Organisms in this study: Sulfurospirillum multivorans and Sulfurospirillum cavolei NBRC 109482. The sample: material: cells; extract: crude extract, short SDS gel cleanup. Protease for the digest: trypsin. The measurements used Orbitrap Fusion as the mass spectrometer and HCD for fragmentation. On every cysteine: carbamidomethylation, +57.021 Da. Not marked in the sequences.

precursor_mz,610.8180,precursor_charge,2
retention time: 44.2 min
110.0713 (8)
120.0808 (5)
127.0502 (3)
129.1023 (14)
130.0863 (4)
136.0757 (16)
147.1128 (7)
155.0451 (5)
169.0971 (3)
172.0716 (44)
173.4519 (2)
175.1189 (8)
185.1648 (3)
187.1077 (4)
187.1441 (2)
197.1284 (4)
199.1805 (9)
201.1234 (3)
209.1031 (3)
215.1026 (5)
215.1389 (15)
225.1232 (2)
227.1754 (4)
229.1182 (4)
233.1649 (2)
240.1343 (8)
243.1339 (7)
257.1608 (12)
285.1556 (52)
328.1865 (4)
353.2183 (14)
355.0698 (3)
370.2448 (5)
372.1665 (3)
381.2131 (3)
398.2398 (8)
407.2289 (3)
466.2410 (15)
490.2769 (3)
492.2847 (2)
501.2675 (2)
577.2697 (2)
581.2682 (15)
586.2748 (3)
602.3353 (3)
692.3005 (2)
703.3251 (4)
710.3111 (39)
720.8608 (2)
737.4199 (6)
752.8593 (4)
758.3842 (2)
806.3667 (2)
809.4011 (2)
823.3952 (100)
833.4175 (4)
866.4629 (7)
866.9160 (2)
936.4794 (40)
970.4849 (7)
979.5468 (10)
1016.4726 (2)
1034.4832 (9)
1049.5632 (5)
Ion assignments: 175.1189 (y(1) +R), 466.2410 (y(3) +YQ), 581.2682 (y(4) +D), 710.3111 (y(5) +E), 823.3952 (y(6) +I), 936.4794 (y(7) +I), 1049.5632 (y(8) +L), 172.0716 (b(2) +GN), 285.1556 (b(3) +L), 398.2398 (b(4) +I), 692.3005 (y(5)-H2O), 806.3667 (y(6)-NH3), 155.0451 (b(2)-NH3), 381.2131 (b(4)-NH3), 257.1608 (a(3)), 370.2448 (a(4)), 199.1805 (internal-LI-CO), 215.1389 (internal-IE-CO), 225.1232 (internal-IE-H2O), 227.1754 (internal-LI), 243.1339 (internal-IE), 136.0757 (imm(Y))
Best match: GNLIIEDYQR
Certainty: almost certain
Competing matches: none close
PTMs: none
Precursor error: +1.4 ppm
Bond coverage: 7 of 9
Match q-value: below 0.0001
Precursor neutral mass: 1219.621 Da